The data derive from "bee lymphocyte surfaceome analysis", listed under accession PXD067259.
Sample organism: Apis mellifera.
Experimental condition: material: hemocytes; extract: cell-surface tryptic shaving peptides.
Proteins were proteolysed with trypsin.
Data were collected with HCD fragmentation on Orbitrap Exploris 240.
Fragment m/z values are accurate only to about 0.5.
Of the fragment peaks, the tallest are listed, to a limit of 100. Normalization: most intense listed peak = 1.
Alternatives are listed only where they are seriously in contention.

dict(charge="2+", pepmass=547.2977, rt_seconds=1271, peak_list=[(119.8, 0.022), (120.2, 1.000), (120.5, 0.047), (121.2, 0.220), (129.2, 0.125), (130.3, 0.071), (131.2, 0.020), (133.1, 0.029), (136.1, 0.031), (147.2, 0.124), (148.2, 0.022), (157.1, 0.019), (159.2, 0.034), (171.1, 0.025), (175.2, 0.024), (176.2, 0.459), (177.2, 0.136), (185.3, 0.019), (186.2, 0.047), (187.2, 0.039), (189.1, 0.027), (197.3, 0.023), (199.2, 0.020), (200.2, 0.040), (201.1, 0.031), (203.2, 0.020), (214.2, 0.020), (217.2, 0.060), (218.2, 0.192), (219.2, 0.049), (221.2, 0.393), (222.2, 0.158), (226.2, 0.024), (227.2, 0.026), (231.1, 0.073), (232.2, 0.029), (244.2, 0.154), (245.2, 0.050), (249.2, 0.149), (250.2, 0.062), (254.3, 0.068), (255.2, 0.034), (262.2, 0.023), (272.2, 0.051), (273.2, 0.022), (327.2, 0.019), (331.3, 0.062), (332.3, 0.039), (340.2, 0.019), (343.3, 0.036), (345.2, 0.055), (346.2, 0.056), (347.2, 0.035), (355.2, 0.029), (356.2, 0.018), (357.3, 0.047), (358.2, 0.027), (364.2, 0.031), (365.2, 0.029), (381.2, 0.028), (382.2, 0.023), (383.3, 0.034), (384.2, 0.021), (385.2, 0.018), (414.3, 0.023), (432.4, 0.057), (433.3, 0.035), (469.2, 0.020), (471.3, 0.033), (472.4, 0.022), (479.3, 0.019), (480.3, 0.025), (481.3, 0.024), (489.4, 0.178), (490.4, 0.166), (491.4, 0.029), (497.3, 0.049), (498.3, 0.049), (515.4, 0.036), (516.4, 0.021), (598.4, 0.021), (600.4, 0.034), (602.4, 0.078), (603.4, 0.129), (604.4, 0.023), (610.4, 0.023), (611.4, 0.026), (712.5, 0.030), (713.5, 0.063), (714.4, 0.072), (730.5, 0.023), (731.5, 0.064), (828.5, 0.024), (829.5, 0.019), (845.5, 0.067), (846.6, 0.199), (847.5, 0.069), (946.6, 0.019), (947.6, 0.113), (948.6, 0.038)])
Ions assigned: a2 221.2, y2 218.2, y5 489.4, b2 249.2, y1-H2O 129.2, y1 147.2, b9 947.6, y6 602.4, b2-H2O 231.1, y8 845.5, y7-NH3 713.5, y3 331.3, y4 432.4, b3-H2O 346.2, y2-H2O 200.2, b9 isotope 948.6, y5-H2O 471.3, b3 364.2, y7-H2O 712.5, y8-NH3 828.5, y7 730.5
Proposed sequence: FTDQLGTIAK
Match confidence: 0.99
Calculated monoisotopic mass: 1092.5815 Da
Matched intensity: 28%
Cleavages seen: 8 of 9
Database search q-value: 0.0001
Residues the ladder does not order: F1-T2